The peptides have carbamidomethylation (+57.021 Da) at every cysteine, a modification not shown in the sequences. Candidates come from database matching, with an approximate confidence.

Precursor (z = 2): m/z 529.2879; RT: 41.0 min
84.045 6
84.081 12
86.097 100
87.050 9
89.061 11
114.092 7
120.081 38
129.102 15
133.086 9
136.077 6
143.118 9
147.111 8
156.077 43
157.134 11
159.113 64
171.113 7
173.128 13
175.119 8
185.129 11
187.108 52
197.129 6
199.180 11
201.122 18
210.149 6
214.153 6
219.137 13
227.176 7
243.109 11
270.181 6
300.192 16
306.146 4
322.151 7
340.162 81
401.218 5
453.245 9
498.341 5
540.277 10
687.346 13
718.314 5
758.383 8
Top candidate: SVLAFSLPSH [very strong, 99%]
PTMs: none
Calculated mass: 1056.5604 Da
Share of listed intensity explained: 74%
From protein: Pyrrolo-quinoline quinone repeat domain-containing protein (LOC112294812, A0A2K1J2R4)
Observed mass: 1056.561 Da
Peak labels: 86.097 = Imm-L/I | 120.081 = Imm-F | 156.077 = y1 | 157.134 = int LA-CO | 159.113 = a2 | 173.128 = int SL-CO | 185.129 = int LA | 187.108 = b2 | 201.122 = int SL | 243.109 = y2 | 300.192 = b3 | 306.146 = int AFS | 322.151 = y3-H2O | 340.162 = y3 | 453.245 = y4 | 540.277 = y5 | 687.346 = y6 | 758.383 = y7

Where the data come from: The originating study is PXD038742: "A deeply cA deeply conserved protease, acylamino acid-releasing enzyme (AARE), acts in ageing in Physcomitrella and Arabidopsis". Experimental condition: organism: Physcomitrella patens. Proteolysis: trypsin. Acquired on Q Exactive.